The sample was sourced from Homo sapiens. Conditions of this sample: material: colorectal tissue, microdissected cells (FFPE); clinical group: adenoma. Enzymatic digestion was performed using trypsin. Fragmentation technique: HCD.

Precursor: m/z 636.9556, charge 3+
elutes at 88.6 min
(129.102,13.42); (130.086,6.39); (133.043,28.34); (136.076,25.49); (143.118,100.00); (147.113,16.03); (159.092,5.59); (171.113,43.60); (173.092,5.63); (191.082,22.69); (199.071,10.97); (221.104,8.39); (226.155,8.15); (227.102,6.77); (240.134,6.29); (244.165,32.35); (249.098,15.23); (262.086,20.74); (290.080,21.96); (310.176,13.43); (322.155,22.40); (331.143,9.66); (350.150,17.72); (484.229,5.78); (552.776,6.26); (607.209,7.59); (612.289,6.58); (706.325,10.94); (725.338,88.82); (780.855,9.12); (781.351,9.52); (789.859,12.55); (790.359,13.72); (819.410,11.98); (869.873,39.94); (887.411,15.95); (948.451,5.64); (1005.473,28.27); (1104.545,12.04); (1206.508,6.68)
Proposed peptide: GIC[Carbamidomethyl]EPELEEREC[Carbamidomethyl]YPK
Confidence in the match: strong
Monoisotopic mass: 1907.8393 Da
Error: +2.9 ppm
Intensity explained: 68%
Cleavages seen: 6 of 14
Protein match: NEDD4-binding protein 1 (N4BP1, O75113)
Location: 71-85
Protein's organism: Homo sapiens
Neutral mass: 1907.845 Da
Order taken from the database: G1-I2, P5-E6, L7-Y13
Annotated peaks: 147.11 [y1] | 244.17 [y2] | 612.29 [y9++] | 725.34 [y11++] | 789.86 [y12++] | 869.87 [y13++] | 171.11 [b2] | 331.14 [b3] | 129.10 [y1-H2O] | 130.09 [y1-NH3] | 226.16 [y2-H2O] | 780.86 [y12-H2O++] | 781.35 [b7-H2O] | 143.12 [a2] | 227.10 [internal EP] | 262.09 [internal C[Carbamidomethyl]E-CO] | 290.08 [internal C[Carbamidomethyl]E] | 133.04 [Imm-C(cam)] | 136.08 [Imm-Y] | 790.36 [y12++ isotope]